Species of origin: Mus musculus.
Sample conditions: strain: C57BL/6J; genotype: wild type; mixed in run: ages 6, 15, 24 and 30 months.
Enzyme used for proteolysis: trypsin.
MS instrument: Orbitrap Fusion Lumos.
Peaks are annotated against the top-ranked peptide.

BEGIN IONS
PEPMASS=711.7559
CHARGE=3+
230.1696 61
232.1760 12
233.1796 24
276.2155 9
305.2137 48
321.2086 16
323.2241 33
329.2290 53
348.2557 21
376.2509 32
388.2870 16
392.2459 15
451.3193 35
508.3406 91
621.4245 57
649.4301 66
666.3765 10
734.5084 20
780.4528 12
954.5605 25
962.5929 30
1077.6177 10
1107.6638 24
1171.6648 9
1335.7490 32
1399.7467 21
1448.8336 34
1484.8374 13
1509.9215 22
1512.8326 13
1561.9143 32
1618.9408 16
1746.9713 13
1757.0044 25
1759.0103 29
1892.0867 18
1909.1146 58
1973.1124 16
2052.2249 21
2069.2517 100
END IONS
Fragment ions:
m/z 451.3193: y1
m/z 508.3406: y2
m/z 621.4245: y3
m/z 734.5084: y4
m/z 962.5929: y6
m/z 1077.6177: y7
m/z 1509.9215: y8
m/z 376.2509: b1
m/z 1171.6648: b5
m/z 1399.7467: b7
m/z 1512.8326: b8
m/z 1107.6638: b5-CH4SO
m/z 1335.7490: b7-CH4SO
m/z 1448.8336: b8-CH4SO
m/z 1561.9143: b9-CH4SO
m/z 1618.9408: b10-CH4SO
m/z 348.2557: a1
m/z 1484.8374: a8
m/z 305.2137: whole tag
Peptide: (tmtpro)-AM(ox)TK(tmtpro)DNNLLGK(tmtpro), probability 0.99
Explained intensity: 47%
Bond coverage: 8 of 10
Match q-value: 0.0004